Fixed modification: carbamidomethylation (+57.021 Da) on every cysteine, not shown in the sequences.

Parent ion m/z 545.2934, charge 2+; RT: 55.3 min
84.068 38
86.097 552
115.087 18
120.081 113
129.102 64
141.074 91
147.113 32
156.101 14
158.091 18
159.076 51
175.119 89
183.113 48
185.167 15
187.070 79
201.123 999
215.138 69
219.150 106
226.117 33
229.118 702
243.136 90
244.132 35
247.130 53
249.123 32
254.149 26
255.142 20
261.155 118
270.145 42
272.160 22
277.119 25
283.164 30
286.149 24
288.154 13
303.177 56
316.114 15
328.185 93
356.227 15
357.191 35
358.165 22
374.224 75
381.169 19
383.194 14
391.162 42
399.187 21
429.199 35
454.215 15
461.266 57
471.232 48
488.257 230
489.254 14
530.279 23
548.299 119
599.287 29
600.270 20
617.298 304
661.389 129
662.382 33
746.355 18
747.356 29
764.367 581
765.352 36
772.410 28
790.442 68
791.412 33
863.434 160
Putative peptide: ADIELSSLNK
Est. probability: 0.99
Modified residues: none | Monoisotopic mass: 1088.5714 Da | Mass error: +0.8 ppm | Intensity explained: 24% | From protein: ATP-dependent 6-phosphofructokinase (pfkA, Q04L24) | Location: 323-332 | Order taken from the database: A1-D2, S7-L8
Assignments:
* 147.113 = y1
* 261.155 = y2
* 461.266 = y4
* 548.299 = y5
* 661.389 = y6
* 790.442 = y7
* 187.070 = b2
* 429.199 = b4
* 129.102 = y1-H2O
* 244.132 = y2-NH3
* 356.227 = y3-H2O
* 772.410 = y7-H2O
* 159.076 = a2
* 272.160 = a3
* 270.145 = internal LSS-H2O
* 288.154 = internal LSS
* 86.097 = Imm-L/I
Apparently also in the isolation window: DLVFENAGAR (2+, m/z 546.28): y1 175.119, b2 229.118, y3 303.177, b3 328.185, y5 488.257, y6 617.298, y7 764.367, y8 863.434

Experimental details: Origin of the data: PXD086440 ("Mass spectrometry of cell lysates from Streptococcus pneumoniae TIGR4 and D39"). The study's record names Streptococcus pneumoniae TIGR4 and Streptococcus pneumoniae D39. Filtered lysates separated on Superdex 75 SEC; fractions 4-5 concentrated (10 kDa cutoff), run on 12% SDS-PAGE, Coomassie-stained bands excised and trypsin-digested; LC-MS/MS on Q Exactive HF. The digesting enzyme was trypsin. Data were collected on Q Exactive HF.